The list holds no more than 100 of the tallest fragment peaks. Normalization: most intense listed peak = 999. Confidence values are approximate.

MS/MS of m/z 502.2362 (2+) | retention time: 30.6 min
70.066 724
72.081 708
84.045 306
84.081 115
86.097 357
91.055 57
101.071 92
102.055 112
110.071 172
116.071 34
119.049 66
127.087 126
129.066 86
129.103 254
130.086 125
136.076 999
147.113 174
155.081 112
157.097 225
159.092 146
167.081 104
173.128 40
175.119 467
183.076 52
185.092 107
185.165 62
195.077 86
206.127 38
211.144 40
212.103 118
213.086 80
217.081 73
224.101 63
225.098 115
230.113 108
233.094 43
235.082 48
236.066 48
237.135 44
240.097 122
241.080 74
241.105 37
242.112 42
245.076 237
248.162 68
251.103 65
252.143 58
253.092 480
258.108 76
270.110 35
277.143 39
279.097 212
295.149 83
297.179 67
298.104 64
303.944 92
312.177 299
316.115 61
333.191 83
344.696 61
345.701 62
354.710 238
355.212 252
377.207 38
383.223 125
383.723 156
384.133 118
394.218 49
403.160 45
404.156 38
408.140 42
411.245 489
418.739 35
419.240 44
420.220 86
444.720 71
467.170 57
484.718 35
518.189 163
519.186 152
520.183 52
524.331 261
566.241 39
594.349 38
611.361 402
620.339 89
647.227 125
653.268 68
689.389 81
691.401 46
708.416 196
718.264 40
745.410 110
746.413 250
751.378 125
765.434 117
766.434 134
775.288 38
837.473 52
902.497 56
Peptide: DHMTVSWK - 0.99
PTMs: none
Theoretical neutral mass: 1002.4593 Da
Precursor mass error: -1.4 ppm
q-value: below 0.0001
Protein match: Titin (Ttn, A2ASS6)
Location: 21291-21298
Organism: Mus musculus
Measured neutral mass: 1002.458 Da
Explained peaks: y1 = 147.113, y2 = 333.191, y3 = 420.220, y5 = 620.339, y6 = 751.378, y7++ = 444.720, b2 = 253.092, b3 = 384.133, y1-H2O = 129.103, y1-NH3 = 130.086, b2-H2O = 235.082, b4-H2O = 467.170, b5-H2O = 566.241, b6-H2O = 653.268, a2 = 225.098, immonium V = 72.081, immonium K-NH3 = 84.081, immonium H = 110.071, immonium W = 159.092
Looks chimeric with: QEYDEAGPSIVHR, 3+, precursor 500.91. Ions: y1 = 175.119, b2 = 258.108, y2 = 312.177, y3 = 411.245, y4 = 524.331, y5 = 611.361, y6 = 708.416, y7 = 765.434

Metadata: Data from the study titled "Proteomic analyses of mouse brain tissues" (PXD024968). This sample is of Mus musculus origin. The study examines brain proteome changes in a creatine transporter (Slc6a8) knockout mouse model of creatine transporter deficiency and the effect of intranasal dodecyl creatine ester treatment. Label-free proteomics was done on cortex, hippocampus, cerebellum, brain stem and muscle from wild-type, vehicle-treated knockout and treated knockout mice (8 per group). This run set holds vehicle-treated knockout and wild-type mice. enzyme=trypsin. Instrument: Q Exactive HF; fragmentation: HCD.